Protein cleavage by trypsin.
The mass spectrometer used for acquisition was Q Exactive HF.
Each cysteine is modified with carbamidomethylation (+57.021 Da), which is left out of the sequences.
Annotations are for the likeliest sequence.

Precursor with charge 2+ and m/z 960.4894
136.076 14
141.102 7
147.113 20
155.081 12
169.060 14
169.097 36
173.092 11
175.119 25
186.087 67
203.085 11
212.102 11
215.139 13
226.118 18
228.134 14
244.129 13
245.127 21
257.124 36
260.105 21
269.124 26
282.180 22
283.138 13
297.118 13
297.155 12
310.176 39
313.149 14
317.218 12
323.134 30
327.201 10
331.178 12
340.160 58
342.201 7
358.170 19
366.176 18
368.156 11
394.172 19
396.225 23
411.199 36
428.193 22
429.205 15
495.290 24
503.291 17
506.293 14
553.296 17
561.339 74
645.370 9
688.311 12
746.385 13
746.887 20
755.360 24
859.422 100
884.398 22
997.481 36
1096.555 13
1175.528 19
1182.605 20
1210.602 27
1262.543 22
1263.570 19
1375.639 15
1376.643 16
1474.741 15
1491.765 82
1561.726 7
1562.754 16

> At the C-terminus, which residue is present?
Lysine, symbol K.

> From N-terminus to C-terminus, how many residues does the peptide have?
Number of residues: 18.

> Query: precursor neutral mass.
Take the m/z, subtract 1.00728, multiply what remains by 2, and you get 1918.964 Da.

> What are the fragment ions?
{"147.113": "y1+ +K", "310.176": "y2+ +Y", "553.296": "y4+ +KD", "755.360": "y6+ +SD", "884.398": "y7+ +E", "997.481": "y8+ +I", "1096.555": "y9+ +V", "1210.602": "y10+ +N", "1491.765": "y13+ +PAI", "746.385": "y13++", "186.087": "b2+ +AN", "257.124": "b3+ +A", "358.170": "b4+ +T", "429.205": "b5+ +A", "1474.741": "y13-NH3+", "169.060": "b2-NH3+", "340.160": "b4-H2O+", "411.199": "b5-H2O+", "141.102": "int. AP-CO", "155.081": "int. AT-H2O", "169.097": "int. AP", "173.092": "int. AT", "228.134": "int. IN", "244.129": "int. DK", "282.180": "int. PAI", "327.201": "int. INV", "342.201": "int. VIE", "396.225": "int. PAIN", "495.290": "int. PAINV", "136.076": "immonium Y", "746.887": "y13++ isotope"}

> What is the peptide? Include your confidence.
ANATAPAINVIESDKDYK
Estimated confidence: 0.99